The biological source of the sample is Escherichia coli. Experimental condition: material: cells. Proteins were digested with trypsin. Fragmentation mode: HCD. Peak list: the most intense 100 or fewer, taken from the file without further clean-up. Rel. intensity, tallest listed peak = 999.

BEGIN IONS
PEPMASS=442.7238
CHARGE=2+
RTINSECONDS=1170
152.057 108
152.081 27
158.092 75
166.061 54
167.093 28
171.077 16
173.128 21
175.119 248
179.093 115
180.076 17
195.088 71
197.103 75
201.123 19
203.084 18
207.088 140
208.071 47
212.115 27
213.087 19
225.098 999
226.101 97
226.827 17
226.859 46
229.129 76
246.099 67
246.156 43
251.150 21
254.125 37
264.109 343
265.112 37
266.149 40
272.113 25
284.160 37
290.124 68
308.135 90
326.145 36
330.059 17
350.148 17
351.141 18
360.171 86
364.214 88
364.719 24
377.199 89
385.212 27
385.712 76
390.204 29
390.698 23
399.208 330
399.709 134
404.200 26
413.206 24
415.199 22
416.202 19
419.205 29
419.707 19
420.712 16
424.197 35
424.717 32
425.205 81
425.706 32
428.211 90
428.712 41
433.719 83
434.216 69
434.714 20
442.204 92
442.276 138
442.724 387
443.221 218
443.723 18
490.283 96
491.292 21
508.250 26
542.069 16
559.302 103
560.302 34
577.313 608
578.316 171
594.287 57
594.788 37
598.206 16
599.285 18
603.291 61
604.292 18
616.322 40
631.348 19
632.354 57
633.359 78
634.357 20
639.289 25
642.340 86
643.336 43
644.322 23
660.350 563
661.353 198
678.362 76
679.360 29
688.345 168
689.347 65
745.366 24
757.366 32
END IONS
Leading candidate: SHWLEGR
P(correct): 0.55
Peak assignments: y1-NH3 at 158.092 | y1 at 175.119 | a2 at 197.103 | b2-H2O at 207.088 | b2 at 225.098 | b2 isotope at 226.101 | y6-H2O^2 at 390.204 | y6-NH3^2 at 390.698 | y6^2 at 399.208 | y6^2 isotope at 399.709 | prec-H2O^2 at 433.719 | prec-H2O^2 isotope at 434.216 | prec-H2O^2 2nd isotope at 434.714 | prec^2 at 442.724 | prec^2 isotope at 443.221 | prec^2 2nd isotope at 443.723 | y5-H2O at 642.340 | y5 at 660.350 | y5 isotope at 661.353